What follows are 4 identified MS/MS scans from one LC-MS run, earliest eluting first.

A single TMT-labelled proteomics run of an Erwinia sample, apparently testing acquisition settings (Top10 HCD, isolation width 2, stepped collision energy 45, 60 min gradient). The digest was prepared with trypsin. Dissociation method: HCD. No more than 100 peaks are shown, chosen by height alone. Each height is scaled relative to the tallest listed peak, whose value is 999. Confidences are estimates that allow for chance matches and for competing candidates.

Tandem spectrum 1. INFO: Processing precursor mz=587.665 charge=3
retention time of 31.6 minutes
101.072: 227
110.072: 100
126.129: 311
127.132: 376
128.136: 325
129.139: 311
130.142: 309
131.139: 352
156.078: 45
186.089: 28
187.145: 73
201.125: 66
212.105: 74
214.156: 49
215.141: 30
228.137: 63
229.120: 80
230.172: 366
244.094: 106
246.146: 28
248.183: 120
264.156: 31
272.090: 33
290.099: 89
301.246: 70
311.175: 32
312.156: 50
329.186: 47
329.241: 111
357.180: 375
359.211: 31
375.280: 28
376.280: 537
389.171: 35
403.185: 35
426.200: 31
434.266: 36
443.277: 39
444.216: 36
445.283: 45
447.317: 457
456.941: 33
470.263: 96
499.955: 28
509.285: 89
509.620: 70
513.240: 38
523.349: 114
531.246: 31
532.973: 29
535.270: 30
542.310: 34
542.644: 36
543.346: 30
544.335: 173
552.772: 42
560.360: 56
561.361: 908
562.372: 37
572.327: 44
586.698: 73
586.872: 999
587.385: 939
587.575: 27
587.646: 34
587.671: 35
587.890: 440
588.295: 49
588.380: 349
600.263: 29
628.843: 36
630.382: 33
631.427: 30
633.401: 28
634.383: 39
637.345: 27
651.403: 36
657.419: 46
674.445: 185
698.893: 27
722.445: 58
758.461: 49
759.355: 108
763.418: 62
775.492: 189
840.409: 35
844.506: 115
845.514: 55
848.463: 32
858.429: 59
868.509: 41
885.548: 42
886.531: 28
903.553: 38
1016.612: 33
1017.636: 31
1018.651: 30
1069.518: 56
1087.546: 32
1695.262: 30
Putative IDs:
1. IDQLSSDVQTLNAK(tmt) (confidence 0.99)
Marked peaks: 101.072 is immonium Q; 126.129 is tag reporter; 127.132 is tag reporter; 128.136 is tag reporter; 129.139 is tag reporter; 130.142 is tag reporter; 131.139 is tag reporter; 186.089 is internal NA; 187.145 is internal TL-CO; 201.125 is a2; 215.141 is internal TL; 228.137 is internal VQ; 229.120 is b2; 230.172 is intact tag; 244.094 is internal DQ; 272.090 is internal SSD-H2O; 290.099 is internal SSD; 329.186 is a3; 357.180 is b3; 376.280 is y1; 389.171 is internal SSDV; 403.185 is internal LSSD; 443.277 is y6-H2O 2+; 444.216 is internal DQLS; 447.317 is y2; 470.263 is b4; 543.346 is y3-H2O; 544.335 is y3-NH3; 561.361 is y3; 657.419 is y4-NH3; 674.445 is y4; 758.461 is y5-NH3; 759.355 is b7; 775.492 is y5; 840.409 is b8-H2O; 858.429 is b8; 885.548 is y6-H2O; 886.531 is y6-NH3; 903.553 is y6; 1069.518 is b10-H2O; 1087.546 is b10

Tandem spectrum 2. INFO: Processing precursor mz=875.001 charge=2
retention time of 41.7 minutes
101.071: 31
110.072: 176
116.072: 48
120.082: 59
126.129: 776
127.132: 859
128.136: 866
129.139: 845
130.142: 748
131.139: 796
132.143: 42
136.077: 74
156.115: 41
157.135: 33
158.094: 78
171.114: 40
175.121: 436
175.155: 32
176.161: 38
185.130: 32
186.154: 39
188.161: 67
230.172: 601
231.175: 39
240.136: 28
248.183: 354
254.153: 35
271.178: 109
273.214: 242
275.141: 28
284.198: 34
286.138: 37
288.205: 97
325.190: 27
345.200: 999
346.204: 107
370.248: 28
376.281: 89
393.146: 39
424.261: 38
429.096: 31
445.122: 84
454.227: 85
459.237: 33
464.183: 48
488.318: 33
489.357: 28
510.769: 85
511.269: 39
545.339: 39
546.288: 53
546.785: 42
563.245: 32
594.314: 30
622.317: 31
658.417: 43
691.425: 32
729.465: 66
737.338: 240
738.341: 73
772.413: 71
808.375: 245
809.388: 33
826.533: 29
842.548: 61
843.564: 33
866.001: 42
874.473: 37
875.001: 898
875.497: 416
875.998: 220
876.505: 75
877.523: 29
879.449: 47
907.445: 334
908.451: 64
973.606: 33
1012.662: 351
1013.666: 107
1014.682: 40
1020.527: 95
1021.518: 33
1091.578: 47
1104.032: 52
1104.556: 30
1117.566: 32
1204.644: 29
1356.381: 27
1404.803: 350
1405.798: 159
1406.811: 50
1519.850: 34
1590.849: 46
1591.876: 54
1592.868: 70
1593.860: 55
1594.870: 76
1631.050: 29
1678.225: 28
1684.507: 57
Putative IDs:
1. (tmt)-N(deam)GGYDAVIALGTVIR (confidence 0.99)
Marked peaks: 126.129 is tag reporter; 127.132 is tag reporter; 128.136 is tag reporter; 129.139 is tag reporter; 130.142 is tag reporter; 131.139 is tag reporter; 132.143 is tag reporter 13C; 136.077 is immonium Y; 157.135 is internal IA-CO; 158.094 is y1-NH3; 171.114 is internal AV; 175.121 is y1; 185.130 is internal IA; 230.172 is intact tag; 231.175 is intact tag 13C; 271.178 is y2-NH3; 284.198 is internal AVI; 288.205 is y2; 345.200 is b1; 346.204 is b1 13C; 370.248 is y3-NH3; 393.146 is internal GGYD; 459.237 is b3; 488.318 is y4; 545.339 is y5; 594.314 is a4; 622.317 is b4; 658.417 is y6; 729.465 is y7; 737.338 is b5; 738.341 is b5 13C; 808.375 is b6; 842.548 is y8; 866.001 is precursor-H2O 2+; 875.001 is precursor 2+; 875.497 is precursor 2+ 13C; 875.998 is precursor 2+ 13C2; 876.505 is precursor 2+ 13C3; 879.449 is a7; 907.445 is b7; 908.451 is b7 13C; 1012.662 is y10; 1013.666 is y10 13C; 1020.527 is b8; 1091.578 is b9; 1204.644 is b10; 1404.803 is y14; 1405.798 is y14 13C; 1406.811 is y14 13C2

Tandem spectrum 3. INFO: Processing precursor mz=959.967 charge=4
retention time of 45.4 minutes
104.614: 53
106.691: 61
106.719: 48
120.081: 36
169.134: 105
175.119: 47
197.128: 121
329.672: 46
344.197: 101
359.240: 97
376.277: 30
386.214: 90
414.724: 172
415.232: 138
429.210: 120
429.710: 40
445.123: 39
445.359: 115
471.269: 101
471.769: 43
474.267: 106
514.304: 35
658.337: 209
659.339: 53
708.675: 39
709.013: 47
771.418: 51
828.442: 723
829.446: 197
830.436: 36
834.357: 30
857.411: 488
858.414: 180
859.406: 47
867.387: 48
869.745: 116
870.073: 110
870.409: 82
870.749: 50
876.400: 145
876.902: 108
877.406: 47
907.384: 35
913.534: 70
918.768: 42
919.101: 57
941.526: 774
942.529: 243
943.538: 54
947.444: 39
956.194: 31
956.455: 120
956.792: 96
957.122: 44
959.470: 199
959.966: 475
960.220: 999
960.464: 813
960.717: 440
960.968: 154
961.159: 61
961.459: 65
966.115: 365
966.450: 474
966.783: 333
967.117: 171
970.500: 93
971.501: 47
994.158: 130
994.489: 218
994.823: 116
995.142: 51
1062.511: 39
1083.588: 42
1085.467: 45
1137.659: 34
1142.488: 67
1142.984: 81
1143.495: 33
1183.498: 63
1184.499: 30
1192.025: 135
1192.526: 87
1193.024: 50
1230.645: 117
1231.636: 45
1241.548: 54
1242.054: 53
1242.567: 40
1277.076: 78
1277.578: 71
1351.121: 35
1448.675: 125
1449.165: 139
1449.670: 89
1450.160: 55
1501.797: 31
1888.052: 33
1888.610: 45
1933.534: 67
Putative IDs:
1. (tmt)-EANNLGIPVFAVVDTNSDPDGVDFIIPGNDDAIR with a calcium ion in place of two protons (+37.947 Da) (unlocalised) (confidence 0.90)
Marked peaks: 120.081 is immonium F; 169.134 is internal PV-CO; 175.119 is y1; 197.128 is internal PV; 344.197 is internal PVF; 359.240 is y3; 415.232 is internal PVFA; 429.210 is y8 2+; 429.710 is y8 2+ 13C; 474.267 is y4; 514.304 is internal PVFAV; 658.337 is b4; 659.339 is b4 13C; 771.418 is b5; 828.442 is b6; 829.446 is b6 13C; 857.411 is y8; 858.414 is y8 13C; 913.534 is a7; 941.526 is b7; 942.529 is b7 13C; 943.538 is b7 13C2; 959.966 is precursor 4+; 960.220 is precursor 4+ 13C; 960.464 is precursor 4+ 13C2; 960.717 is precursor 4+ 13C3; 970.500 is y9; 971.501 is y9 13C; 1083.588 is y10; 1137.659 is b9; 1142.488 is y21 2+; 1142.984 is y21 2+ 13C; 1143.495 is y21 2+ 13C2; 1183.498 is y22-NH3 2+; 1192.025 is y22 2+; 1192.526 is y22 2+ 13C; 1193.024 is y22 2+ 13C2; 1230.645 is y11; 1241.548 is y23 2+; 1242.054 is y23 2+ 13C; 1242.567 is y23 2+ 13C2; 1277.076 is y24 2+; 1277.578 is y24 2+ 13C; 1448.675 is y27 2+; 1449.165 is y27 2+ 13C; 1449.670 is y27 2+ 13C2; 1450.160 is y27 2+ 13C3

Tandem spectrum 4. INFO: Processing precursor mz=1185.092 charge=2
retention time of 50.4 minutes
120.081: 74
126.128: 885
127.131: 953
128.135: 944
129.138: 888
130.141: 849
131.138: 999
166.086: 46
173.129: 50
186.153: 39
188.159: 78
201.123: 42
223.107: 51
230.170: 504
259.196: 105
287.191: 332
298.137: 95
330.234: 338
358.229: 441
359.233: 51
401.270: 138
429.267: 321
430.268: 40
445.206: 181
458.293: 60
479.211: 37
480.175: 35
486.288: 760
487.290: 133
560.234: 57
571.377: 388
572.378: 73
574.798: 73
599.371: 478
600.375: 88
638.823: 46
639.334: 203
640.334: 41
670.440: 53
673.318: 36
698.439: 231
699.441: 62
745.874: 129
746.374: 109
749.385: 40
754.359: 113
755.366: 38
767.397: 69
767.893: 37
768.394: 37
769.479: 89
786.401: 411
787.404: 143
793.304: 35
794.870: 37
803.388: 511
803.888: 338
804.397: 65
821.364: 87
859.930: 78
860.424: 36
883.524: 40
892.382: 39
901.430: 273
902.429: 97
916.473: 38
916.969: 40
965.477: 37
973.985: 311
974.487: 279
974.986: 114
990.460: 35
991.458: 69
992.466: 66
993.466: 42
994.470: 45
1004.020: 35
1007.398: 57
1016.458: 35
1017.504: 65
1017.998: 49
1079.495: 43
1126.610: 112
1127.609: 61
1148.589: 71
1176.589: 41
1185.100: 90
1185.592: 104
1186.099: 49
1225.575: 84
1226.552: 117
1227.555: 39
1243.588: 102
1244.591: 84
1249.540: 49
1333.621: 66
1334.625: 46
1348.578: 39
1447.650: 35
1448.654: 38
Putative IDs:
1. (tmt)-GAAGIVANQDQVDDLLDSLGF plus a sodium ion in place of a proton (+21.982 Da), site not determined (confidence 0.90)
Marked peaks: 120.081 is immonium F; 126.128 is tag reporter; 127.131 is tag reporter; 128.135 is tag reporter; 129.138 is tag reporter; 130.141 is tag reporter; 131.138 is tag reporter; 166.086 is y1; 173.129 is internal SL-CO; 201.123 is internal SL; 223.107 is y2; 230.170 is intact tag; 259.196 is a1; 287.191 is b1; 330.234 is a2; 358.229 is b2; 359.233 is b2 13C; 401.270 is a3; 429.267 is b3; 430.268 is b3 13C; 458.293 is a4; 479.211 is internal DLLD(na); 486.288 is b4; 487.290 is b4 13C; 560.234 is y5; 571.377 is a5; 572.378 is a5 13C; 599.371 is b5; 600.375 is b5 13C; 673.318 is y6; 698.439 is b6; 699.441 is b6 13C; 769.479 is b7; 786.401 is y7; 787.404 is y7 13C; 883.524 is b8; 901.430 is y8; 902.429 is y8 13C; 1016.458 is y9; 1126.610 is b10; 1127.609 is b10 13C; 1176.589 is precursor-NH3 2+; 1185.100 is precursor 2+; 1185.592 is precursor 2+ 13C; 1186.099 is precursor 2+ 13C2; 1225.575 is y11-H2O; 1226.552 is y11-NH3; 1227.555 is y11-NH3 13C; 1243.588 is y11; 1244.591 is y11 13C